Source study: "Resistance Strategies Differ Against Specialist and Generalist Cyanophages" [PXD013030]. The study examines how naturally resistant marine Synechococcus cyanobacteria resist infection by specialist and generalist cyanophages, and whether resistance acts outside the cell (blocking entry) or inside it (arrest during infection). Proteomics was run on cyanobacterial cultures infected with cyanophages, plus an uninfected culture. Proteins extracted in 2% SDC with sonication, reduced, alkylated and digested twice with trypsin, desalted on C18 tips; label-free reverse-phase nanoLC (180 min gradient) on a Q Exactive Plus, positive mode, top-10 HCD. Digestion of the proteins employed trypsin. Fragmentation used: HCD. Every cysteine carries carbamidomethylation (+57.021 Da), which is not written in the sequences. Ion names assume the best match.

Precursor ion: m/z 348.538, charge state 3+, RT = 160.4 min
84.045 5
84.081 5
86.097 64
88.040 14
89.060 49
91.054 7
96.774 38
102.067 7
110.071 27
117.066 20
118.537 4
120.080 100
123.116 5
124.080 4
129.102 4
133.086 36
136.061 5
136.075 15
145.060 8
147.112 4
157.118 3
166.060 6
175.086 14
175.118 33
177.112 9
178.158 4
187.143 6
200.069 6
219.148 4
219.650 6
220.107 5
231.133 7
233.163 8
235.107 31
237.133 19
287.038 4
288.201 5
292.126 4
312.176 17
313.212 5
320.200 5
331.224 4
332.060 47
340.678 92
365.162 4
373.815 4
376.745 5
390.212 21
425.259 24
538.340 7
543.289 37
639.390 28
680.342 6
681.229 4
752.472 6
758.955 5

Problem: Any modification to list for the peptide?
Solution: Negative.

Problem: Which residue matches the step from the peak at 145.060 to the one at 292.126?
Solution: The residue matching the gap of 147.066 is phenylalanine (F), residue mass 147.068.

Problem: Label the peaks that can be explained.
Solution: 175.118 (y1 +R), 312.176 (y2 +H), 425.259 (y3 +I), 538.340 (y4 +L), 639.390 (y5 +T), 320.200 (y5++), 752.472 (y6 +L), 145.060 (b2 +SG), 292.126 (b3 +F), 117.066 (a2), 86.097 (imm L/I), 110.071 (imm H), 120.080 (imm F)

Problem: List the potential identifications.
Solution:
- SGFLTLIHR (secure, 99%)

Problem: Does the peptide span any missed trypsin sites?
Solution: No missed sites.

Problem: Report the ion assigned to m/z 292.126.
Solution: m/z 292.126, ion b3, the first 3 residues (SGF), charge 1+.